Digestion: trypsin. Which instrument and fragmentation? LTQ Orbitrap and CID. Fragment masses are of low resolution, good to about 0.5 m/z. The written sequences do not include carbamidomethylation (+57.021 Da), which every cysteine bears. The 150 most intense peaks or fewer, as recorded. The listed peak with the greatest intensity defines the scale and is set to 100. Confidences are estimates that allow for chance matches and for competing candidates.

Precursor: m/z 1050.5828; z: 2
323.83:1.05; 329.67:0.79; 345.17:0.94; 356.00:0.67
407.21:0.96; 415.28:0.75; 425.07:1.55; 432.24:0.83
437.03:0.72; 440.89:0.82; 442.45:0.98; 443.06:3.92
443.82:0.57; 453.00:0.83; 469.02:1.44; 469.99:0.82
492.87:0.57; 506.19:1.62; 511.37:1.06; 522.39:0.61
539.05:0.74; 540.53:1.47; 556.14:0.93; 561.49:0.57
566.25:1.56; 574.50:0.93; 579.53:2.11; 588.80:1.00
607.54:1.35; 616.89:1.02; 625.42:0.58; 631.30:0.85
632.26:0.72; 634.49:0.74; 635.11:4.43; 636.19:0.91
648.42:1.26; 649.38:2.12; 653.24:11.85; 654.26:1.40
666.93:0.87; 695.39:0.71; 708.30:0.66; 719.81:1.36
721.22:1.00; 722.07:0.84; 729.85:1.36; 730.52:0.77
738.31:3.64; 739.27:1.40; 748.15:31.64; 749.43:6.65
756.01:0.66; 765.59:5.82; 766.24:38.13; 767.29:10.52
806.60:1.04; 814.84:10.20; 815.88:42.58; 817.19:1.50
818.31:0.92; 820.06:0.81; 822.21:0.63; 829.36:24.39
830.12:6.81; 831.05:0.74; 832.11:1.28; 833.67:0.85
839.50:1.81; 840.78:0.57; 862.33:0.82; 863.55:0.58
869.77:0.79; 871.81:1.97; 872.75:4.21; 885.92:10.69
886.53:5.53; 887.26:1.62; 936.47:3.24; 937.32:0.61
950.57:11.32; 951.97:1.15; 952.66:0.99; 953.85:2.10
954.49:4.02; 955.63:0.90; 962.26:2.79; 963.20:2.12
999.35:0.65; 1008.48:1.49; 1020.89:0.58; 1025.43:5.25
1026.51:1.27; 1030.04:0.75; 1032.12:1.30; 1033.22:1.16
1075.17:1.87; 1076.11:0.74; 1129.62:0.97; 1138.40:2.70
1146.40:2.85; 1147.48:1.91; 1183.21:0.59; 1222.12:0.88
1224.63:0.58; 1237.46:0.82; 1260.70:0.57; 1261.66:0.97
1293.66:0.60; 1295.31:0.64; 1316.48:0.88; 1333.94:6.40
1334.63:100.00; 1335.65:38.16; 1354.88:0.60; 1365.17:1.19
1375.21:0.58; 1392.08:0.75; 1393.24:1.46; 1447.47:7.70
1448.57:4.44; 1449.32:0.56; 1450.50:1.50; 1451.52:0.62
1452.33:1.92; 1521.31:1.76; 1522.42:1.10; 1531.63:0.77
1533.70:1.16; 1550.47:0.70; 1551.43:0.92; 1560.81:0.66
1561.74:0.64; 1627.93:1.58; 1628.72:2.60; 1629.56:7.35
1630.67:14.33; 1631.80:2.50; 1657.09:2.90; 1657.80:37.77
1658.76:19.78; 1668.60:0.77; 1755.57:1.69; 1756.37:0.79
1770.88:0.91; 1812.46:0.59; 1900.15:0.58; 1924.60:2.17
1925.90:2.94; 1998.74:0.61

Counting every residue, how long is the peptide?
Peptide length = 19 residues.

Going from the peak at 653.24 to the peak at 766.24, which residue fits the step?
Observed 113.00, residue mass 113.08, matched to leucine or isoleucine (L/I).

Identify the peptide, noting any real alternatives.
1. TVELPLLPVLADMEFSGIR | very likely, 90%

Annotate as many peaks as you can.
443.06 b4, 635.11 b6-H2O, 636.19 b6-H2O isotope, 653.24 b6, 654.26 b6 isotope, 738.31 a7, 748.15 b7-H2O, 749.43 b7-NH3, 766.24 b7, 767.29 b7 isotope, 829.36 y15++, 885.92 y16++, 936.47 y8-H2O, 950.57 y17++, 954.49 y8, 955.63 y8 isotope, 962.26 b9, 963.20 b9 isotope, 1025.43 y9, 1026.51 y9 isotope, 1138.40 y10, 1146.40 b11, 1147.48 b11 isotope, 1334.63 y12, 1335.65 y12 isotope, 1447.47 y13, 1448.57 y13 isotope, 1657.80 y15, 1658.76 y15 isotope, 1925.90 b18